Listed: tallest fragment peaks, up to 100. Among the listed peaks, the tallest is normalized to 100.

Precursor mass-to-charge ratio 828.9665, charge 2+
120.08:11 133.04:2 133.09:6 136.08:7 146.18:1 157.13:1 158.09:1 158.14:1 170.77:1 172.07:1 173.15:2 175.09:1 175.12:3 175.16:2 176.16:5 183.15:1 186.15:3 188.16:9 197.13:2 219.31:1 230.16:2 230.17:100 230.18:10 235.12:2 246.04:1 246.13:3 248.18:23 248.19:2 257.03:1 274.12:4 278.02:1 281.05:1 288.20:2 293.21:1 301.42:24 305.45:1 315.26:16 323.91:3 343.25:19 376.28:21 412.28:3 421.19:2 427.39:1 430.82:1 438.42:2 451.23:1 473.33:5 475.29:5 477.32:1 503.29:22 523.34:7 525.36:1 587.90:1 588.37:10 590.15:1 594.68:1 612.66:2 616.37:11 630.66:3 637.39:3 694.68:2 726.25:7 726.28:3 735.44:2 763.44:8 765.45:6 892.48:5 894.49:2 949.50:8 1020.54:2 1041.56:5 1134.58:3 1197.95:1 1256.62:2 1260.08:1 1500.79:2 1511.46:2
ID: [TMT6plex]-IC[Carbamidomethyl]LFEGANFK[TMT6plex] [0.99]
Modified residues: a TMT 6/10/11-plex tag on the N-terminus, carbamidomethylation on C2 and a TMT 6/10/11-plex tag on K10
Elemental formula: C71[13C]8H123N15[15N]2O19S
Error: +4.4 ppm
Matched intensity: 60%
Backbone bonds with an ion: 9 of 9
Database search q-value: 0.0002
Peak assignments: imm(F) (120.08), imm(C(cam)) (133.04), intact tag (230.17), a1 (315.26), b1 (343.25), y1 (376.28), internal C[Carbamidomethyl]LF (421.19), a2 (475.29), b2 (503.29), y2 (523.34), a3 (588.37), b3 (616.37), y3 (637.39), a4 (735.44), b4 (763.44), y5 (765.45), b5 (892.48), y6 (894.49), b6 (949.50), b7 (1020.54), y7 (1041.56), b8 (1134.58)

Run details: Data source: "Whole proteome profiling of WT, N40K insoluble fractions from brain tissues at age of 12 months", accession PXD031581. Origin (species): Mus musculus. Experimental condition: run type: fraction series; material: hippocampus; time: 12 months of age; extract: RIPA-insoluble fraction (8 M urea, 2% SDS); tmt mix: wild type and N40K transgenic; fraction: 33. Digestion was done with trypsin. Acquisition details: instrument Q Exactive HF, fragmentation HCD.